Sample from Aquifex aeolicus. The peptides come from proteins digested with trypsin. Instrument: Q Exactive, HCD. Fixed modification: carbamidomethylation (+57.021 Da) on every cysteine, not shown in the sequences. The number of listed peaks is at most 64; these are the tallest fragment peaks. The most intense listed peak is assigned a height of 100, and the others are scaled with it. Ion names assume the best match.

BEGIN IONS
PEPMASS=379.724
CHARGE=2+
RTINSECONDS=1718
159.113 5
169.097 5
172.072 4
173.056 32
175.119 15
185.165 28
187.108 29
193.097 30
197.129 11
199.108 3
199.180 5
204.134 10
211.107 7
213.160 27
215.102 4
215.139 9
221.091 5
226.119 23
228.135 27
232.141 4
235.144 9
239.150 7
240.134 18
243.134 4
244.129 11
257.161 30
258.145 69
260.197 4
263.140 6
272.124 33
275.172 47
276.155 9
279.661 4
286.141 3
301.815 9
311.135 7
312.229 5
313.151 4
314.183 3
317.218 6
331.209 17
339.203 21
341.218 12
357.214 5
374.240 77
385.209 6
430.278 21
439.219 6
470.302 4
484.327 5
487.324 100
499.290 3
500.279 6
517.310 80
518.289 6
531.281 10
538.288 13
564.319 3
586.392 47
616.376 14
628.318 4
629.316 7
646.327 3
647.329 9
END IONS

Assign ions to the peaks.
275.172 = y2 +QK, 374.240 = y3 +V, 487.324 = y4 +L, 586.392 = y5 +V, 173.056 = b2 +GD, 272.124 = b3 +V, 385.209 = b4 +L, 257.161 = y2-H2O, 258.145 = y2-NH3, 357.214 = y3-NH3, 470.302 = y4-NH3, 244.129 = a3, 185.165 = int. VL-CO, 187.108 = int. DV-CO, 213.160 = int. VL, 215.102 = int. DV, 228.135 = int. VQ, 312.229 = int. VLV, 341.218 = int. LVQ

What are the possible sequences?
GDVLVQK (prob. 0.90)

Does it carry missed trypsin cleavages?
No missed cleavages.